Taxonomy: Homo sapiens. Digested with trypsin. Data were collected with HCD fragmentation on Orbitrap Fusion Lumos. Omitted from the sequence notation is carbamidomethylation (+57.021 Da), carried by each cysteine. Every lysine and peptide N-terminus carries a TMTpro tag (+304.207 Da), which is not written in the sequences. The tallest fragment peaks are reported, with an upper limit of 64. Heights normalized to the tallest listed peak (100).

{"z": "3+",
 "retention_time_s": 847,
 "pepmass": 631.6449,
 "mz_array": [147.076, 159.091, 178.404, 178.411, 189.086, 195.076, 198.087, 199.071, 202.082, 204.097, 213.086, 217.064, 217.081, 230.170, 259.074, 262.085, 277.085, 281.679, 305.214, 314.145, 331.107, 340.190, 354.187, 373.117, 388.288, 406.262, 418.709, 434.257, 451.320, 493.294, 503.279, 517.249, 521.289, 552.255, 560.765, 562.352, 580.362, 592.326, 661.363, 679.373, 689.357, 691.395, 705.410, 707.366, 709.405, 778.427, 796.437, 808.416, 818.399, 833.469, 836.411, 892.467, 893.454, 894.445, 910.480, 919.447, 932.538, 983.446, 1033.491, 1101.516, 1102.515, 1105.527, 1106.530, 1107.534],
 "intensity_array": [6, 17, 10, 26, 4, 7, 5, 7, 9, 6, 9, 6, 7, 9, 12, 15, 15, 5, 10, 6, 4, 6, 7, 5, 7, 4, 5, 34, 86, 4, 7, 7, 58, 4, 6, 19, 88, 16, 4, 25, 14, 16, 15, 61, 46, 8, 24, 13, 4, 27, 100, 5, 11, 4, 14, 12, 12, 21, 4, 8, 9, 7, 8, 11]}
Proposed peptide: ESWEM[Oxidation]NSEEK
Conf.: 0.99
Molecular formula: C68[13C]14H127N15[15N]4O29S
Precursor error: +0.5 ppm
Bonds covered: 9 of 9
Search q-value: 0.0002
Protein match: Peptidyl-prolyl cis-trans isomerase FKBP4 (FKBP4, Q02790)
Fragment ions: 159.091 (imm. W), 189.086 (internal SE-CO), 199.071 (internal SE-H2O), 202.082 (internal NS), 217.081 (internal SE), 259.074 (internal EM[Oxidation]-H2O), 262.085 (internal M[Oxidation]N), 277.085 (internal EM[Oxidation]), 281.679 (y2-H2O(2+)), 305.214 (cleaved tag), 406.262 (a1), 434.257 (b1), 451.320 (y1), 493.294 (a2), 503.279 (b2-H2O), 521.289 (b2), 562.352 (y2-H2O), 580.362 (y2), 679.373 (a3), 689.357 (b3-H2O), 691.395 (y3-H2O), 707.366 (b3), 709.405 (y3), 778.427 (y4-H2O), 796.437 (y4), 808.416 (a4), 818.399 (b4-H2O), 836.411 (b4), 892.467 (y5-H2O), 893.454 (y5-NH3), 910.480 (y5), 919.447 (b5-CH4SO), 983.446 (b5), 1033.491 (b6-CH4SO)